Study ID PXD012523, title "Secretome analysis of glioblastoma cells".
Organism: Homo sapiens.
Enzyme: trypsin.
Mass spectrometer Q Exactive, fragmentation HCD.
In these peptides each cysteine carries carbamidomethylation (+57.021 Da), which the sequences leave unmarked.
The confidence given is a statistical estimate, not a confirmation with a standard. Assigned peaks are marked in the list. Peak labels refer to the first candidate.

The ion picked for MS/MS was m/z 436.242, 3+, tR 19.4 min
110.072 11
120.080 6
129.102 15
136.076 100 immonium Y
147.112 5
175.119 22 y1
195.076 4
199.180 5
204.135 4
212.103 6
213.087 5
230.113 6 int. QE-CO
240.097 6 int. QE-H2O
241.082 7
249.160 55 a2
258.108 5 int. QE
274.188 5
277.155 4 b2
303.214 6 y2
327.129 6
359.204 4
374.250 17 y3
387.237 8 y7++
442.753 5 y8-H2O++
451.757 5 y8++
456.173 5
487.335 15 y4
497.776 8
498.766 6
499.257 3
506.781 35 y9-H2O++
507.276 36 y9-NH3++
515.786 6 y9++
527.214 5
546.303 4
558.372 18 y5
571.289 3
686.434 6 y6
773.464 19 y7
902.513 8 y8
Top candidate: YIQESQALAKR (0.99)
Modified residues: none
Formula: C57H95N17O18
Share of listed intensity explained: 77%
Protein: Alpha-fetoprotein (AFP, P02771)
Neutral mass: 1305.704 Da
Residues whose order the peaks leave open: Y1-I2